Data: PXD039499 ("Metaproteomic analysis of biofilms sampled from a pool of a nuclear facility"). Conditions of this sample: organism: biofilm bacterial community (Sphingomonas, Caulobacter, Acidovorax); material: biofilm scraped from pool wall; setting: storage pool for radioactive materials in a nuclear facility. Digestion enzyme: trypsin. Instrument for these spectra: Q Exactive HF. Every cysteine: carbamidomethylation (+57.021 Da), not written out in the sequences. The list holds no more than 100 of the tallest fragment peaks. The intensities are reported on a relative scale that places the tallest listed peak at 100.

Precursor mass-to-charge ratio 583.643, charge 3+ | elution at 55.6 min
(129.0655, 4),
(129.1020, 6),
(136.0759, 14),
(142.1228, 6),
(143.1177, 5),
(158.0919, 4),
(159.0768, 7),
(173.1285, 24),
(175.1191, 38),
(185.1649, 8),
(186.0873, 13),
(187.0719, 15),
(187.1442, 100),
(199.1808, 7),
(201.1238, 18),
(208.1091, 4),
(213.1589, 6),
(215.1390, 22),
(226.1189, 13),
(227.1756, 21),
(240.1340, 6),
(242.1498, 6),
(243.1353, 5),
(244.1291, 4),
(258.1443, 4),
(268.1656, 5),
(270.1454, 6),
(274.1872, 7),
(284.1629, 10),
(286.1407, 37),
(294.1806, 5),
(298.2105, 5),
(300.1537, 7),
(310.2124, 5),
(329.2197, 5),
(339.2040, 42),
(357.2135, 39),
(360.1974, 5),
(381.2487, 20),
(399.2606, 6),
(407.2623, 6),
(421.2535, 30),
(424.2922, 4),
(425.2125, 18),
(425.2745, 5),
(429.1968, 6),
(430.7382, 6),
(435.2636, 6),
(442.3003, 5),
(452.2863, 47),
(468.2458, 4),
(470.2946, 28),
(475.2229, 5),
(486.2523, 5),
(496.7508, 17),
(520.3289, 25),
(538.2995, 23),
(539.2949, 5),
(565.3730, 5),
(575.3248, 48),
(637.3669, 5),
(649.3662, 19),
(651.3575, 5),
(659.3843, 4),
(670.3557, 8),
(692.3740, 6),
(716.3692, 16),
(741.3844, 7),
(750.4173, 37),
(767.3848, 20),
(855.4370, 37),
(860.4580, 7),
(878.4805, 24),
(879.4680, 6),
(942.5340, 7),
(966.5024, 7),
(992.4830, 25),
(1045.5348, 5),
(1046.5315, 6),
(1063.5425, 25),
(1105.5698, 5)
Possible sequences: {"ADVLSTVGQQTEVFVR": "99%"}
PTMs: none | Molecular formula: C76H125N21O26 | Intensity explained: 27% | Backbone bonds with an ion: 11 of 15 | Observed mass: 1747.907 Da | Residues whose order the peaks leave open: A1-D2, L4-S5, T6-V7, G8-Q9
Peak assignments: 175.1191 y1, 274.1872 y2, 421.2535 y3, 520.3289 y4, 649.3662 y5, 750.4173 y6, 878.4805 y7, 1063.5425 y9, 187.0719 b2, 286.1407 b3, 486.2523 b5, 158.0919 y1-NH3, 860.4580 y7-H2O, 430.7382 y7-H2O²⁺, 1045.5348 y9-H2O, 1046.5315 y9-NH3, 468.2458 b5-H2O, 159.0768 a2, 258.1443 a3